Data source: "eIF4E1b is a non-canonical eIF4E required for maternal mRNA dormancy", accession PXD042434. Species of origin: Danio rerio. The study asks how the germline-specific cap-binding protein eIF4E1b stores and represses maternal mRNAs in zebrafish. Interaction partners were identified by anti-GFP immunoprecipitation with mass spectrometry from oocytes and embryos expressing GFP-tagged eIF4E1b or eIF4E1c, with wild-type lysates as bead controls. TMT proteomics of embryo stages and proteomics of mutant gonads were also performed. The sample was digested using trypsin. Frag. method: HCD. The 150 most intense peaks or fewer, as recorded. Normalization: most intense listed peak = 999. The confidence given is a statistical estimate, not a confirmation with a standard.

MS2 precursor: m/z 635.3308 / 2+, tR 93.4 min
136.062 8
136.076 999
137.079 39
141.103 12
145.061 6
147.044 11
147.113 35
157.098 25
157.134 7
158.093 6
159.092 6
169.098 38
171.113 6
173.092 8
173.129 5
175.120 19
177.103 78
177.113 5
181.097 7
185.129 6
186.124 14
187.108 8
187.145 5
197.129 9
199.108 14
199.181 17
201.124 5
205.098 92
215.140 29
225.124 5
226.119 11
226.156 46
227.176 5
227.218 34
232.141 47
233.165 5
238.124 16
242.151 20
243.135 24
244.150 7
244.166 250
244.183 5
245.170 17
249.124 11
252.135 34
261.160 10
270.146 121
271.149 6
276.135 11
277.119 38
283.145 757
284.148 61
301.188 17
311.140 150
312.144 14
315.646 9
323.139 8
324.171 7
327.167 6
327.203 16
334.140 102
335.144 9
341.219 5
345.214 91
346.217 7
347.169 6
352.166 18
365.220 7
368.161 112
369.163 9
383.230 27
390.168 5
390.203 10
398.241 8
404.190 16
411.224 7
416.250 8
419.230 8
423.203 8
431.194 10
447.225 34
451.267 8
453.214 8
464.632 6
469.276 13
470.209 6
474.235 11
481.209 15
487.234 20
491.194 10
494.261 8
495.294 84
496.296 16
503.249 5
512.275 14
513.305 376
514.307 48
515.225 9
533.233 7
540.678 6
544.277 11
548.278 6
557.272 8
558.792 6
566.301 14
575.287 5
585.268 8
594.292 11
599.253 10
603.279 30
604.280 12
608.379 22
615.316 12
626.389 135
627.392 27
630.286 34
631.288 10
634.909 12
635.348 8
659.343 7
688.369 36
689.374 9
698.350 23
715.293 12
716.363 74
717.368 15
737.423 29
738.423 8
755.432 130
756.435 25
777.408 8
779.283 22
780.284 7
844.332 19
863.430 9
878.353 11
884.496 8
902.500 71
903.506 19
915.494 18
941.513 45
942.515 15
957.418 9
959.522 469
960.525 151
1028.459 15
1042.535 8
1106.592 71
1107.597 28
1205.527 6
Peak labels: y1 +K = 147.113 | y2 +P = 244.166 | y3 +T = 345.214 | y4 +A = 416.250 | y5 +P = 513.305 | y6 +L = 626.389 | y7 +E = 755.432 | y8 +F = 902.500 | y9 +G = 959.522 | y10 +F = 1106.592 | b2 +YF = 311.140 | b3 +G = 368.161 | b4 +F = 515.225 | y2-H2O = 226.156 | y3-H2O = 327.203 | y4-H2O = 398.241 | y5-H2O = 495.294 | y6-H2O = 608.379 | y7-H2O = 737.423 | y8-H2O = 884.496 | y9-H2O = 941.513 | a2 = 283.145 | a4 = 487.234 | internal-PA-CO = 141.103 | internal-PA = 169.098 | internal-TP-CO = 171.113 | internal-AT = 173.092 | internal-FG-CO = 177.103 | internal-TP-H2O = 181.097 | internal-TP = 199.108 | internal-FG = 205.098 | internal-EL-CO = 215.140 | internal-EL-H2O = 225.124 | internal-EL = 243.135 | internal-FE-CO = 249.124 | internal-PAT-H2O = 252.135 | internal-PAT = 270.146 | internal-FE = 277.119 | internal-GFE = 334.140 | internal-FGF = 352.166 | internal-LPAT = 383.230 | internal-FEL = 390.203 | internal-ELPA = 411.224 | internal-GFEL = 447.225 | internal-FGFE = 481.209 | imm. Y = 136.076 | imm. Y+i = 137.079 | y2+i = 245.170 | internal-PAT+i = 271.149 | a2+i = 284.148 | b2+i = 312.144 | internal-GFE+i = 335.144 | y3+i = 346.217 | b3+i = 369.163 | y5-H2O+i = 496.296 | y5+i = 514.307 | y6+i = 627.392 | y7-H2O+i = 738.423 | y7+i = 756.435 | y8+i = 903.506 | y9-H2O+i = 942.515 | y9+i = 960.525 | y10+i = 1107.597
Matches:
1) YFGFELPATPK [99%]
Modified residues: none | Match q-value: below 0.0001 | Taxon: Danio rerio | Measured neutral mass: 1268.647 Da | Order not shown by the fragments: none